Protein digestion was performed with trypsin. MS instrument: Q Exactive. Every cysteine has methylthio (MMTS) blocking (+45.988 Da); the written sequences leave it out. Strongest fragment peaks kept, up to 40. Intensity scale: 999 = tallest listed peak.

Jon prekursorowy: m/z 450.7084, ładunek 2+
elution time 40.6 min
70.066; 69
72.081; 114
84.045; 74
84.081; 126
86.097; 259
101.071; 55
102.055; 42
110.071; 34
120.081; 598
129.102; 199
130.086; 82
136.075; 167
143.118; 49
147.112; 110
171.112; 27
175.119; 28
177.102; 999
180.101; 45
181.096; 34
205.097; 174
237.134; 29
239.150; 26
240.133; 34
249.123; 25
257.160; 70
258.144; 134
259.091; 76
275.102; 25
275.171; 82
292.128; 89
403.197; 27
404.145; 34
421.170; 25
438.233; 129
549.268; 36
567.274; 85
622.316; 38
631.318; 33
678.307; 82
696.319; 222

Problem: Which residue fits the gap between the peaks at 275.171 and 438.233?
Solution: Peak-to-peak difference 163.062; matches tyrosine (Y), residue mass 163.063.

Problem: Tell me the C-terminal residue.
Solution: K (lysine).

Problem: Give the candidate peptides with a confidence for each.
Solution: GFEEYQK (prob. 99%)

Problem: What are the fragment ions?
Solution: 177.102 [a2] | 120.081 [immonium F] | 696.319 [y5] | 129.102 [y1-H2O] | 205.097 [b2] | 136.075 [immonium Y] | 258.144 [y2-NH3] | 438.233 [y3] | 84.081 [immonium K-NH3] | 147.112 [y1] | 292.128 [int(YQ)] | 567.274 [y4] | 275.171 [y2] | 678.307 [y5-H2O] | 130.086 [y1-NH3] | 259.091 [int(EE)] | 84.045 [immonium E-H2O] | 257.160 [y2-H2O] | 101.071 [immonium Q] | 102.055 [immonium E] | 549.268 [y4-H2O] | 421.170 [int(EYQ)]

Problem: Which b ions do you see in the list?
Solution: b2.

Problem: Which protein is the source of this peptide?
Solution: Sphingolipid C4-hydroxylase SUR2 (SUR2, P38992), residues 301 to 307.

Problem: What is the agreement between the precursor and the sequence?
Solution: Calculated m/z 450.7085 implies an error of -0.3 ppm.

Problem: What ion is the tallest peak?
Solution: That peak, m/z 177.102, is a2: the first 2 residues (GF), charge 1+, minus CO.